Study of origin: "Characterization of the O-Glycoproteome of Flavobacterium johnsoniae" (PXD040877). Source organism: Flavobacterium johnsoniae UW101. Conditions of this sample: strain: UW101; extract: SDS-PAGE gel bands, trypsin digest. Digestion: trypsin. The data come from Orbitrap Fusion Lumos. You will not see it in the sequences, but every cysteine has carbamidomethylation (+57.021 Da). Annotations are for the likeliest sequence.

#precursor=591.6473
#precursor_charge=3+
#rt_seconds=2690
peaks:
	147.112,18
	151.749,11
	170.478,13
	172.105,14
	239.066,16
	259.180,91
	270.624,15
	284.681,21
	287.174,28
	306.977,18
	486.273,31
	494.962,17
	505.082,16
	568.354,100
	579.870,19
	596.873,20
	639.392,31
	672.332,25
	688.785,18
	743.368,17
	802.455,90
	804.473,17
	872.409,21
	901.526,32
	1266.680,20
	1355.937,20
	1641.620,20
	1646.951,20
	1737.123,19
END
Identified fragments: {"568.354": "y5", "259.180": "a2", "802.455": "y7", "901.526": "y8", "486.273": "b4", "639.392": "y6", "287.174": "b2", "672.332": "b6", "284.681": "y5^2", "872.409": "b8", "743.368": "b7"}
First choice: [+26.0157]-FLAQADAEVYAPAKPR, fairly confident
Mods: an acetaldehyde adduct on the N-terminus
Calculated mass: 1771.9257 Da
Mass error: -3.2 ppm
Matched intensity: 61%
Order not shown by the fragments: F1-L2, A3-Q4, A5-D6, P12-R16